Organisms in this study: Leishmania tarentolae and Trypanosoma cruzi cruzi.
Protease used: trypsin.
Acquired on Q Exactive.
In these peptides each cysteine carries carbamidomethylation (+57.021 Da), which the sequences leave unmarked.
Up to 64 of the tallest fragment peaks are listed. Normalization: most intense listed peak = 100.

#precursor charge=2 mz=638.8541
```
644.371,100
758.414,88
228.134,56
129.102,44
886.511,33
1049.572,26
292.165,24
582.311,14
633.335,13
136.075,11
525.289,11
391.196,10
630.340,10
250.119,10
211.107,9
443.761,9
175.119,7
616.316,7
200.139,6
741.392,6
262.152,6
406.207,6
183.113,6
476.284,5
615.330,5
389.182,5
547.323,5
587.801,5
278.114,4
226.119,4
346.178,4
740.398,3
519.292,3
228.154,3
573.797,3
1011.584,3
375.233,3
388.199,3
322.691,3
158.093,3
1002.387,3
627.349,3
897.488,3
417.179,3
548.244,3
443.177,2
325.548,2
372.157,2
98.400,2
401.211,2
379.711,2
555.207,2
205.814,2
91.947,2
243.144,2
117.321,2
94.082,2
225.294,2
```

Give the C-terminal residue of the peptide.
R = arginine.

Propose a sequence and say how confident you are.
LNYKNPATISR
Probability: 99%

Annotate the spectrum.
644.371 -> y6 | 758.414 -> y7 | 228.134 -> b2 | 886.511 -> y8 | 1049.572 -> y9 | 292.165 -> int YK | 582.311 -> y10 2+ | 633.335 -> b5 | 136.075 -> immonium Y | 525.289 -> y9 2+ | 391.196 -> b3 | 630.340 -> precursor-NH3 2+ | 250.119 -> int NY-CO | 211.107 -> b2-NH3 | 443.761 -> y8 2+ | 175.119 -> y1 | 616.316 -> b5-NH3 | 200.139 -> a2 | 741.392 -> y7-NH3 | 262.152 -> y2 | 406.207 -> int NYK | 476.284 -> y4 | 615.330 -> b5-H2O | 547.323 -> y5 | 278.114 -> int NY | 740.398 -> y7-H2O | 519.292 -> b4 | 573.797 -> y10-NH3 2+ | 375.233 -> y3 | 322.691 -> y6 2+ | 158.093 -> y1-NH3 | 627.349 -> y6-NH3 | 401.211 -> b7 2+ | 379.711 -> y7 2+ | 243.144 -> int KN

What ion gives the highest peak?
The peak at m/z 644.371 is assigned to y6, which represents the last 6 residues (PATISR), charge 1+.

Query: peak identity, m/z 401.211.
The peak at m/z 401.211 is the ion b7 2+, which here means the first 7 residues (LNYKNPA), charge 2+.

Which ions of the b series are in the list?
b2, b3, b4, b5 and b7.